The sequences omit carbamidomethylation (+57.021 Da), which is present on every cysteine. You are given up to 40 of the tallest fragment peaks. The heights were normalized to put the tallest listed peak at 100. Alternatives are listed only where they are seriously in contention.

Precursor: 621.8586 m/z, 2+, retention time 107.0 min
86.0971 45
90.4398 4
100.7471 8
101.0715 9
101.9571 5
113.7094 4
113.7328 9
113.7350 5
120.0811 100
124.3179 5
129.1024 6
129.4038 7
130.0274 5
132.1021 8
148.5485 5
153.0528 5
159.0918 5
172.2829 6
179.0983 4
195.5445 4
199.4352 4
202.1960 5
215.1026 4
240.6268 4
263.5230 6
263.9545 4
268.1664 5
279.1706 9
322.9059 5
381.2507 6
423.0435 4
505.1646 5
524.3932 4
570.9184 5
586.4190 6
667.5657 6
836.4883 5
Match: GPILLQDVQFL - 70%
Fragment assignments:
86.0971 45 immonium L/I
90.4398 4 ?
100.7471 8 ?
101.0715 9 immonium Q
101.9571 5 ?
113.7094 4 ?
113.7328 9 ?
113.7350 5 ?
120.0811 100 immonium F
124.3179 5 ?
129.1024 6 ?
129.4038 7 ?
130.0274 5 ?
132.1021 8 y1
148.5485 5 ?
153.0528 5 ?
159.0918 5 ?
172.2829 6 ?
179.0983 4 ?
195.5445 4 ?
199.4352 4 ?
202.1960 5 ?
215.1026 4 int DV
240.6268 4 ?
263.5230 6 ?
263.9545 4 ?
268.1664 5 b3
279.1706 9 y2
322.9059 5 ?
381.2507 6 b4
423.0435 4 ?
505.1646 5 ?
524.3932 4 ?
570.9184 5 ?
586.4190 6 ?
667.5657 6 ?
836.4883 5 b8

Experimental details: Enzyme: trypsin. Source instrument: Q Exactive.